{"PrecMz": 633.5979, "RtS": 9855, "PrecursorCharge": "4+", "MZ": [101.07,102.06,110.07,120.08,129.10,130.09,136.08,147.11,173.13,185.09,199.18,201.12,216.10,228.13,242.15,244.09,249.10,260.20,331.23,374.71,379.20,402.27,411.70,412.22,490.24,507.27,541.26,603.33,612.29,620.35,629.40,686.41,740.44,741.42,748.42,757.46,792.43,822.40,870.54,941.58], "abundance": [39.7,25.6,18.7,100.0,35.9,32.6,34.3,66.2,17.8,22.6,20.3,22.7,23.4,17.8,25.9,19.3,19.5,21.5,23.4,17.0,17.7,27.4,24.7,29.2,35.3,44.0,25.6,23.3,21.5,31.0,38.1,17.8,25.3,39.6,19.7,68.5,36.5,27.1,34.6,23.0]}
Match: QHLQIQSSQPSLNEAIQNLAAIK
Certainty: very strong, 99%
Modified residues: none
Formula: C109H183N33O36
Theoretical neutral mass: 2530.3503 Da
Mass error: +4.8 ppm
Intensity explained: 77%
Protein: Glycine N-acyltransferase (GLYAT, Q6IB77)
Location: 100-122
Protein's organism: Homo sapiens
Residues whose order the peaks leave open: Q1-L3, S7-Q9, P10-E14, N18-L19
Interpreted peaks: 101.07 [a1+] | 102.06 [immonium E] | 110.07 [immonium H] | 129.10 [y1-H2O+] | 130.09 [y1-NH3+] | 147.11 [y1+] | 173.13 [int SL-CO] | 185.09 [int PS] | 201.12 [int SL] | 216.10 [int QS] | 228.13 [int LN] | 242.15 [int LQ] | 244.09 [int NE] | 249.10 [b2-NH3+] | 260.20 [y2+] | 331.23 [y3+] | 374.71 [b6++] | 379.20 [b3+] | 402.27 [y4+] | 412.22 [int PSLN] | 490.24 [b4-NH3+] | 507.27 [b4+] | 541.26 [int PSLNE] | 603.33 [b5-NH3+] | 620.35 [b5+] | 629.40 [y6+] | 740.44 [y7-NH3+] | 741.42 [y14++] | 748.42 [b6+] | 757.46 [y7+] | 870.54 [y8+] | 941.58 [y9+]

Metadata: Sample organism: Homo sapiens. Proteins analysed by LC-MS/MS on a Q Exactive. Sample conditions: method: Q Exactive, LC-MS/MS. The protease here was trypsin. Note that fragmentation was by HCD.